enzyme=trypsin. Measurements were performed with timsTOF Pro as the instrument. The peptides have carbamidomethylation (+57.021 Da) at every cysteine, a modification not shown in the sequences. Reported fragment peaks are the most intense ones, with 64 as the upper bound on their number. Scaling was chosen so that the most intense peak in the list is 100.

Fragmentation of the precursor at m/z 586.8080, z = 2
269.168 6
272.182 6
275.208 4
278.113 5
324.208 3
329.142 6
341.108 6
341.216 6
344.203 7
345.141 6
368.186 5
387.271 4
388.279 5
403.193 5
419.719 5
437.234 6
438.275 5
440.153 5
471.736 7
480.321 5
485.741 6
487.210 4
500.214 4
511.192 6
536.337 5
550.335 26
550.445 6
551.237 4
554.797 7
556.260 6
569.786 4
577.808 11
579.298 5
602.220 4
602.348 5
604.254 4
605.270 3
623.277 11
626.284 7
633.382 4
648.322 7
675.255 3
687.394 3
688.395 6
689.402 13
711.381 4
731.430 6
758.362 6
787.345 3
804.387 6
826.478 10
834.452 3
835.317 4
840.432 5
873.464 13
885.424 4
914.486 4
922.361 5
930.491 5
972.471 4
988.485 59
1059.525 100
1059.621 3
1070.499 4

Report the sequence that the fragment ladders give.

With m/z 586.8080 and charge 2+, the precursor has a neutral mass of 1171.601 Da.

Reading from the C-terminal end, the y series starts at water plus a proton (19.018):
y ion 387.271: +368.253 = a gap, not read here
y ion 550.335: +163.064 = Y
y ion 687.394: +137.059 = H
y ion 873.464: +186.070 = tentatively W, or A + D, or E + G, order unknown
y ion 988.485: +115.021 = maybe D
y ion 1059.525: +71.040 = A
From the final y ion to the whole peptide (MH+): 113.08 = L/I

b ladder (N-terminus first), start = proton (1.007):
b ion 623.277: +622.270 = a gap, not read here
b ion 885.424: +262.147 = tentatively V + Y, order unknown
What is left from the last b ion to MH+ less water: 269.17 = tentatively L/I + R, order unknown

Across the two ladders, b 885.424 to the complement of y 387.271: 99.08 = V

The steps fix LA{115.021}{186.070}HYV{269.17}, where a mass stands for residues that they leave open. I and L are not distinguished.

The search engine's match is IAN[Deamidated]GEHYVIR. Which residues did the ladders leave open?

Gap 115.021 -> N[Deamidated] (115.027)
Gap 186.070 -> GE (186.064)
Gap 269.17 -> IR (269.185)
The whole peptide comes to 1171.599 Da, against 1171.601 measured.

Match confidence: confident
Peak identities:
y5++: 344.20
y3: 387.27
y7++: 437.23
y8-H2O++: 485.74
y4: 550.34
p-H2O++: 577.81
b6-H2O: 605.27
b6: 623.28
y5: 687.39
y7: 873.46
b8: 885.42
y8: 988.49
y9: 1059.53